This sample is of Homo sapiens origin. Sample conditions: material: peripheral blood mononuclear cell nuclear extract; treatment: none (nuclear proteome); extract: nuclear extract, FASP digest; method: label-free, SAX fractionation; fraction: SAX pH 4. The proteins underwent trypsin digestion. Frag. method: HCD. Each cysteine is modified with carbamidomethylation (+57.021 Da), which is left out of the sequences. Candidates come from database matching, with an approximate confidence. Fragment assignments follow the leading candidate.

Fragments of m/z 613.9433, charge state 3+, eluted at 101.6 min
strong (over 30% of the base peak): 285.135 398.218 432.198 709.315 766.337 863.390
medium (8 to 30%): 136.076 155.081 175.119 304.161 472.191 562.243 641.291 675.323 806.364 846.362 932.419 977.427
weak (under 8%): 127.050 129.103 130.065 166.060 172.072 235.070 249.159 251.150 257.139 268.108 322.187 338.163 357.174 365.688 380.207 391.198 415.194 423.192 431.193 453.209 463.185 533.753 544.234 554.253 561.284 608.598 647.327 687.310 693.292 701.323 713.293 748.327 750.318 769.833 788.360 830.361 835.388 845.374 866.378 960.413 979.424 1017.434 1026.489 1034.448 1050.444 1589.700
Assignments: y1 +R 175.12 | y2 +E 304.16 | y4 +EE 562.24 | y5 +F 709.32 | y6 +G 766.34 | y9 +GNP 1034.45 | b2 +FH 285.14 | b3 +I 398.22 | b4 +Y 561.28 | b5 +N 675.32 | b5++ 338.16 | b6 +M 806.36 | b7 +G 863.39 | b7++ 432.20 | b8 +N 977.43 | y3-H2O 415.19 | y4-H2O 544.23 | y6-H2O 748.33 | y9-NH3 1017.43 | y12-NH3++ 713.29 | y13-NH3++ 769.83 | b3-H2O 380.21 | b6-H2O 788.36 | b7-H2O 845.37 | b7-NH3 846.36 | b7-H2O++ 423.19 | b8-NH3 960.41 | a2 257.14 | a5 647.33 | a7 835.39 | internal-PG 155.08 | internal-GN 172.07 | internal-HI 251.15 | internal-IYN 391.20 | internal-PGFE 431.19 | internal-GFEE 463.19 | immonium Y 136.08
First choice: FHIYNMGNPGFEEER
Conf.: 99%
Mods: none
Formula: C82H114N22O25S
Calculated mass: 1838.8046 Da
Mass error: +1.9 ppm
Matched intensity: 85%
Protein: G protein-coupled receptor kinase 5 (GRK5, P34947)
Location: 273-287
Taxon: Homo sapiens
Neutral mass: 1838.808 Da
Order not fixed by the main ion series: F1-H2